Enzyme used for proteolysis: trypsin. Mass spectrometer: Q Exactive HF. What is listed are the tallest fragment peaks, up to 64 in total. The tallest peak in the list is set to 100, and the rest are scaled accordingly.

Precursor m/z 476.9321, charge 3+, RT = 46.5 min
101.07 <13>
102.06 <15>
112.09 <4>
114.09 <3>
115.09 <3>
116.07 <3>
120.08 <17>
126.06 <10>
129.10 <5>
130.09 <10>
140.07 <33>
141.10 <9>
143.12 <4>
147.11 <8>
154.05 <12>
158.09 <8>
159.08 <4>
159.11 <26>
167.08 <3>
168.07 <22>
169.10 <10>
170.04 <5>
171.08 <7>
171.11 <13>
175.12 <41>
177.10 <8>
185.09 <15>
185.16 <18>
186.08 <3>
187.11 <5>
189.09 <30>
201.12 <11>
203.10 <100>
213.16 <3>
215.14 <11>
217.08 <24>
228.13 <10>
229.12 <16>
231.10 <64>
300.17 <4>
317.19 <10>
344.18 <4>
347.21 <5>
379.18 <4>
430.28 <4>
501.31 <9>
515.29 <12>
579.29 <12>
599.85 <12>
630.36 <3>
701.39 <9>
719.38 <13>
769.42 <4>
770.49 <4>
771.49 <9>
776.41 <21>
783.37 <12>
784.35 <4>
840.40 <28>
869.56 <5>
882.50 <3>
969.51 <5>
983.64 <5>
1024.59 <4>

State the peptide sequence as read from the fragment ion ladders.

The precursor has m/z 476.9321 and charge 3+, which gives a neutral mass of 1427.774 Da.

In the y series, reading runs from the C-terminus and begins at water plus a proton (19.018):
y1 175.12: +156.10 = R
y3 317.19: +142.07 = perhaps A + A
y4 430.28: +113.09 = L/I
y5 501.31: +71.03 = A
y6 630.36: +129.05 = E
y7 701.39: +71.03 = A
Gap between the last y ion and the whole peptide (MH+): 727.39 = an open gap

b series | from N-terminus | start H+ (1.007):
b2 231.10: +230.09 = possibly E + T, or M + V (order not shown)
b3 344.18: +113.08 = L/I

The complement of y 701.39 lies 384.22 from b 344.18: an open gap

Partial sequence: [gap 230.09]L[gap 384.22]AEAL[gap 142.07]R. L = Leu or Ile.

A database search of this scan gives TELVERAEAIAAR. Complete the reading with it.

- TE: calculated 230.090, observed 230.09
- VER: calculated 384.212, observed 384.22
- AA: calculated 142.074, observed 142.07
Total: 1427.773 Da calculated, 1427.774 Da from the precursor.

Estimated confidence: confident
Explained peaks:
203.10: a_2
231.10: b_2
175.12: y_1
102.06: immonium E
599.85: y_11(2+)
317.19: y_3
501.31: y_5
701.39: y_7
158.09: y_1-NH3
969.51: y_9-NH3
112.09: immonium R-NH3
344.18: b_3
430.28: y_4
300.17: y_3-NH3
630.36: y_6
Another precursor seems to contribute: IGGFSLGM[Oxidation]R/2 at m/z 477.25, with b_2 171.11, b_3 228.13, y_3 379.18, y_5 579.29, y_8 840.40